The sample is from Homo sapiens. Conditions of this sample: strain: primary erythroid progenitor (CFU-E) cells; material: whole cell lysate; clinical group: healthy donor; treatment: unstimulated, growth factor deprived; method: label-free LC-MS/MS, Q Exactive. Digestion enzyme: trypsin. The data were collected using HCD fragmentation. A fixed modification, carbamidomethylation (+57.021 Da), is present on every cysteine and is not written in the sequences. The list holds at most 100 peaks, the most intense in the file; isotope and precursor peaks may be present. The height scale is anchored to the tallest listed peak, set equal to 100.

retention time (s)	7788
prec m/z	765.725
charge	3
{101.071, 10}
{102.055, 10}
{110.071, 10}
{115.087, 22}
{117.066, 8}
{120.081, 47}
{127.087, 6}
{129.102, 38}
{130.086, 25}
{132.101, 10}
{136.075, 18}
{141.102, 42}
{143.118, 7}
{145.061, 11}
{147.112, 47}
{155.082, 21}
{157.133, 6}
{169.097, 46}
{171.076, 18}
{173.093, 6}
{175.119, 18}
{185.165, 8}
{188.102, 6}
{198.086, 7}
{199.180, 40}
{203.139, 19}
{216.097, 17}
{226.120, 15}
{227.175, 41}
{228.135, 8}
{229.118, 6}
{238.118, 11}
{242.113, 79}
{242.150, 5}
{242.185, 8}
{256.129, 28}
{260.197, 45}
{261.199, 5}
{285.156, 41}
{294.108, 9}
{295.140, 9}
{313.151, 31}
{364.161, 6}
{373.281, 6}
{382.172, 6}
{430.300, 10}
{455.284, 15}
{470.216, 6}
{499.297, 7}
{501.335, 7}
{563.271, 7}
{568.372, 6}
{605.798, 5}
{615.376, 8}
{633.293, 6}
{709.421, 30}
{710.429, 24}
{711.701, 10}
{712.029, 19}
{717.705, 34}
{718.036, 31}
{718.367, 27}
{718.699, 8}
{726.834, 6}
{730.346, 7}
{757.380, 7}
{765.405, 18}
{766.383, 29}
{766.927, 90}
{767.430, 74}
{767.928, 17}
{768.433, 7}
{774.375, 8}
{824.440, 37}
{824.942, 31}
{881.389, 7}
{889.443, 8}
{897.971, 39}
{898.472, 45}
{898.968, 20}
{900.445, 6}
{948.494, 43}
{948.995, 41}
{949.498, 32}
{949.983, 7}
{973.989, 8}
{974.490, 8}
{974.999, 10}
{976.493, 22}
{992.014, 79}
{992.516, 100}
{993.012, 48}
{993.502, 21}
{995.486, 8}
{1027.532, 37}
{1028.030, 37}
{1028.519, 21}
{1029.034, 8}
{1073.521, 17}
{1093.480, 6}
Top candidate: SGPASTFN[Deamidated]DRVFASELNAGIIK, low, 50% / SGPASTFNDRVFASELN[Deamidated]AGIIK, low, 50%
Taxon: Homo sapiens
Observed mass: 2294.153 Da
Peak annotations, taking the likeliest candidate:
102.055  imm(E)
117.066  a2
120.081  imm(F)
127.087  internal GP-CO
129.102  y1-H2O
130.086  y1-NH3
141.102  internal PA-CO
145.061  b2
147.112  y1
155.082  internal GP
169.097  internal PA
199.180  internal II-CO
226.120  internal GPA
227.175  internal II
228.135  internal LN
238.118  internal PAS-H2O
242.113  b3
242.150  internal AGI
242.185  y2-H2O
256.129  internal PAS
260.197  y2
261.199  y2 isotope
285.156  a4
295.140  b4-H2O
313.151  b4
373.281  y3
382.172  b5-H2O
430.300  y4
501.335  y5
615.376  y6
717.705  y20+++
718.036  y20+++ isotope
718.367  y20+++ 2nd isotope
718.699  y20+++ 3rd isotope
824.440  y15++
824.942  y15++ isotope
897.971  y16++
898.472  y16++ isotope
898.968  y16++ 2nd isotope
948.494  y17++
948.995  y17++ isotope
949.498  y17++ 2nd isotope
992.014  y18++
992.516  y18++ isotope
993.012  y18++ 2nd isotope
1027.532  y19++
1028.030  y19++ isotope